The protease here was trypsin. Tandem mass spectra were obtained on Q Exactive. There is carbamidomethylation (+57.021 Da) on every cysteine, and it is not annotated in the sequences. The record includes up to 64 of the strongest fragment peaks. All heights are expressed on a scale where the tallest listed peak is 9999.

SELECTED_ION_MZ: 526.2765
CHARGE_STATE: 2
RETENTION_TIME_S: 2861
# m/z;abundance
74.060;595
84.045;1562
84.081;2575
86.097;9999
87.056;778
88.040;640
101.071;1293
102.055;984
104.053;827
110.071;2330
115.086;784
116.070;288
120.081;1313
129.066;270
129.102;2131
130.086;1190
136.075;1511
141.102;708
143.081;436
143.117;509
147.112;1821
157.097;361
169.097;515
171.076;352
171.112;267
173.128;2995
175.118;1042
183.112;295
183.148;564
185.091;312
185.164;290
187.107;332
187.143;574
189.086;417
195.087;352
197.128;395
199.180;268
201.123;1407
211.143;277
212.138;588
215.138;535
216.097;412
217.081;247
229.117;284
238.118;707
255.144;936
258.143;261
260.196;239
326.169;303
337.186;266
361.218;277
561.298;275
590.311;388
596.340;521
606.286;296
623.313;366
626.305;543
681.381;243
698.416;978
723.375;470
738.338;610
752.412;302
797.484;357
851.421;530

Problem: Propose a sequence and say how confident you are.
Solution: SLLDQGQYK - almost certain

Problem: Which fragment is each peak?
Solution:
84.045: Q-NH3 immonium
84.081: K-NH3 immonium
86.097: L/I immonium
88.040: D immonium
101.071: Q immonium
129.102: y1-H2O
130.086: y1-NH3
136.075: Y immonium
147.112: y1
173.128: a2
183.112: b2-H2O
201.123: b2
606.286: y5-NH3
623.313: y5
738.338: y6
851.421: y7

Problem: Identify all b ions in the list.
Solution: b2.

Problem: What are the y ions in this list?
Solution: y1, y5, y6 and y7.

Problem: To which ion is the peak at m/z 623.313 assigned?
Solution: The identity of the m/z 623.313 peak is y5: the last 5 residues (QGQYK), charge 1+.